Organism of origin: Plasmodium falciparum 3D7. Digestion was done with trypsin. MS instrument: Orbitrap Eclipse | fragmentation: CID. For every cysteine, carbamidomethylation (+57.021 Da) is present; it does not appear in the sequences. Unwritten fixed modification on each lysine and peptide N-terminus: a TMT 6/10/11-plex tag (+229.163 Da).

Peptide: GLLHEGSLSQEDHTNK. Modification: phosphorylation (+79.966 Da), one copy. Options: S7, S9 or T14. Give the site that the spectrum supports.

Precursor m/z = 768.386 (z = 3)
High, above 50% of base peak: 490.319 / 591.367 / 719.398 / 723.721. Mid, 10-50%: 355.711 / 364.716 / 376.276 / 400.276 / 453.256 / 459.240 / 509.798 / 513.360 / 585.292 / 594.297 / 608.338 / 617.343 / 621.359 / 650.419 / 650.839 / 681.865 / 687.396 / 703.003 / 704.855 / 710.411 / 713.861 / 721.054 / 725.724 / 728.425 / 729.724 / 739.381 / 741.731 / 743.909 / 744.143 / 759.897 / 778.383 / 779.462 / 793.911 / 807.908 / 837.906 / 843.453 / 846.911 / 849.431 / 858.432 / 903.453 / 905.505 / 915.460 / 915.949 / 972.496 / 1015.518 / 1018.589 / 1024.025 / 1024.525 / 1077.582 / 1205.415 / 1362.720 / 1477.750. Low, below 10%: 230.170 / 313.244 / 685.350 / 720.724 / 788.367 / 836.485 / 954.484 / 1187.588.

The ions y8 2+ at 594.297, y9 2+ at 650.839 and y8 at 1187.588 fit S7 and not S9. Ion(s) y3 at 591.367, y4 at 728.425 and y5 at 843.453: match for S7, no match for T14. site: S7 | peptide: GLLHEGS(+79.97)LSQEDHTNK.

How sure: 99%
What each peak is: tag ion at 230.170, y4-H2O 2+ at 355.711, y4 2+ at 364.716, y1 at 376.276, b2 at 400.276, b7-H3PO4 2+ at 453.256, y2 at 490.319, b8-H3PO4 2+ at 509.798, b3 at 513.360, y8-H2O 2+ at 585.292, y3 at 591.367, y8 2+ at 594.297, b10-H3PO4 2+ at 617.343, b4 at 650.419, y9 2+ at 650.839, b11-H3PO4 2+ at 681.865, y10-H3PO4 2+ at 685.350, y4-H2O at 710.411, y11-H3PO4 2+ at 713.861, y4 at 728.425, b12-H3PO4 2+ at 739.381, y12-H3PO4 2+ at 778.383, b5 at 779.462, b12 2+ at 788.367, b13-H3PO4 2+ at 807.908, b6 at 836.485, y5 at 843.453, y13-H3PO4 2+ at 846.911, b14-H3PO4 2+ at 858.432, y14-H3PO4 2+ at 903.453, b7-H3PO4 at 905.505, b15-H3PO4 2+ at 915.460, y6-H2O at 954.484, y6 at 972.496, b8-H3PO4 at 1018.589, y8 at 1187.588, b11-H3PO4 at 1362.720, b12-H3PO4 at 1477.750